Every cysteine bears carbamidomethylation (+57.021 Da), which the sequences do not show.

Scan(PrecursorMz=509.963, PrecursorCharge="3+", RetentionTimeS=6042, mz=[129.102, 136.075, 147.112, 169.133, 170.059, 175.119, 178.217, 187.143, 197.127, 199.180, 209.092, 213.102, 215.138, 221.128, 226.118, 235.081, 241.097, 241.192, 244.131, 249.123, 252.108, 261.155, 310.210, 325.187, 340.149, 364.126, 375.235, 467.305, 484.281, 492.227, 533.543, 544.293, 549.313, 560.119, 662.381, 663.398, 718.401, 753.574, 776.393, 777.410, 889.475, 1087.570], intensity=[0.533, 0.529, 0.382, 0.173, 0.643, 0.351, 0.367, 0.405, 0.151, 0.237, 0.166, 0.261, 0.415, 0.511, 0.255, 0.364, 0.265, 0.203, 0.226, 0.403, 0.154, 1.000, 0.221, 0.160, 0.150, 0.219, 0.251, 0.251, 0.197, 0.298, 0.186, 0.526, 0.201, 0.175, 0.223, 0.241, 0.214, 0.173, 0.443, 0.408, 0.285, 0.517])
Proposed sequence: LTLLPTLYEIHSK, probability 99%
Formula: C72H118N16O20
Matched intensity: 35%
Backbone bonds with an ion: 6 of 12
Species: Homo sapiens
Order taken from the database: L1-T2, P5-T6, Y8-E9, I10-S12
Annotated peaks: 147.11: y1, 484.28: y4, 776.39: y6, 889.48: y7, 1087.57: y9, 544.29: y9++, 215.14: b2, 129.10: y1-H2O, 197.13: b2-H2O, 310.21: b3-H2O, 187.14: a2, 136.08: imm(Y)

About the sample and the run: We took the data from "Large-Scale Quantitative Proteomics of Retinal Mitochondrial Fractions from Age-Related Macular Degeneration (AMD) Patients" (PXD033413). Species sampled: Homo sapiens. Digest: trypsin. These spectra were measured on Orbitrap Fusion Lumos.